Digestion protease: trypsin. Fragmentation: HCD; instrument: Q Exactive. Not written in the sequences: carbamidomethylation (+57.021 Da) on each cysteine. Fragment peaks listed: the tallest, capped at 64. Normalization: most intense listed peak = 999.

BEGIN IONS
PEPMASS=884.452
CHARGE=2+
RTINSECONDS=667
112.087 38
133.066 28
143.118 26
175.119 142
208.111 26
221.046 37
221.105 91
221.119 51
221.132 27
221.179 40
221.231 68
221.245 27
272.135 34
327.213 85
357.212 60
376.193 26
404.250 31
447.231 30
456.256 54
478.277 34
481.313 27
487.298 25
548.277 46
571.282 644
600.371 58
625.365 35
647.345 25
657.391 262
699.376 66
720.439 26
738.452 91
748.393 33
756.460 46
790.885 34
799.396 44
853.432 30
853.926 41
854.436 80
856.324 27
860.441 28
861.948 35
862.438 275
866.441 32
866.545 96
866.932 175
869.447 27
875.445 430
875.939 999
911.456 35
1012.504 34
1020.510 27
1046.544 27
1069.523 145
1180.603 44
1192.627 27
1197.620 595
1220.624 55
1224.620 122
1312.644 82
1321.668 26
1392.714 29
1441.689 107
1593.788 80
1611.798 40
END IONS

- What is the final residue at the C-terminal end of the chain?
  Arginine, written R.

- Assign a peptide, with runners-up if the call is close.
  #1 AVREDKGTYTVTASNR | 0.99

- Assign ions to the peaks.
  175.12 y1, 376.19 y3, 447.23 y4, 548.28 y5, 647.35 y6, 748.39 y7, 911.46 y8, 1012.50 y9, 1069.52 y10, 1197.62 y11, 1312.64 y12, 1441.69 y13, 799.40 y14^2, 327.21 b3, 456.26 b4, 571.28 b5, 699.38 b6, 1020.51 b9, 1220.62 b11, 1321.67 b12, 1392.71 b13, 1593.79 b15, 272.14 y2-NH3, 1180.60 y11-NH3, 790.89 y14-NH3^2, 143.12 a2, 1192.63 a11, 875.45 precursor-H2O^2, 875.94 precursor-NH3^2, 112.09 R-NH3 immonium

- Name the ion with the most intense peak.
  The peak at m/z 875.939 comes from precursor-NH3^2, that is, the whole peptide after loss of ammonia.

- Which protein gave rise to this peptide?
  Titin (TTN, Q8WZ42), residues 16394 to 16409.

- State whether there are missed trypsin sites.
  2; cleavage was missed after R3 and K6.

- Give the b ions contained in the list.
  b3, b4, b5, b6, b9, b11, b12, b13 and b15.